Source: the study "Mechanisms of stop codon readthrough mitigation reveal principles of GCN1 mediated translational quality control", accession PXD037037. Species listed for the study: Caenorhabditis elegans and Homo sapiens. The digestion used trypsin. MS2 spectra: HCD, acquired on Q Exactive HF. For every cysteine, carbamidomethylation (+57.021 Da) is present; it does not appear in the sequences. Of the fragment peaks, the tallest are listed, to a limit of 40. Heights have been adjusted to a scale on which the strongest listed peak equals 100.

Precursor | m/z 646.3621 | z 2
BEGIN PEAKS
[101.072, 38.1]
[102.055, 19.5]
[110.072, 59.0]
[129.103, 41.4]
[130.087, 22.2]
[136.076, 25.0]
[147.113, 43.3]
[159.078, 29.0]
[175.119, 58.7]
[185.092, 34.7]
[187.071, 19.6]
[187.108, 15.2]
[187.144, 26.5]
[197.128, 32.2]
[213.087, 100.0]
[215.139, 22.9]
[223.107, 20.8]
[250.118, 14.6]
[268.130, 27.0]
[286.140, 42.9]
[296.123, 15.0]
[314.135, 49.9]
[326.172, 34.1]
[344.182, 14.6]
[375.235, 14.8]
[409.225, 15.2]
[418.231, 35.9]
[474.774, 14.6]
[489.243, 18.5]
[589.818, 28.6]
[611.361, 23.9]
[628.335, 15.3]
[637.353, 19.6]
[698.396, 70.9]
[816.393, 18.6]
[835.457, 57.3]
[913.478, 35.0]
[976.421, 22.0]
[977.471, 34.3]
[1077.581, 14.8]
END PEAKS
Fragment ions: {"102.055": "imm(E)", "110.072": "imm(H)", "175.119": "y1", "187.144": "a2", "197.128": "b2-H2O", "215.139": "b2", "326.172": "b3-H2O", "344.182": "b3", "375.235": "y3", "409.225": "y7-H2O++", "418.231": "y7++", "474.774": "y8++", "589.818": "y10++", "611.361": "y5", "637.353": "precursor-H2O++", "698.396": "y6", "835.457": "y7", "1077.581": "y9"}
Potential peptides:
1. LTELHSHVLSR: very strong, 99%
Chemical formula: C56H94N18O17
Intensity explained: 45%
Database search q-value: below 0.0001
Source protein: Hepatocyte growth factor-regulated tyrosine kinase substrate (hgrs-1, Q17796)
Location: 442-452
Residues whose order the peaks leave open: H7-V8, L9-S10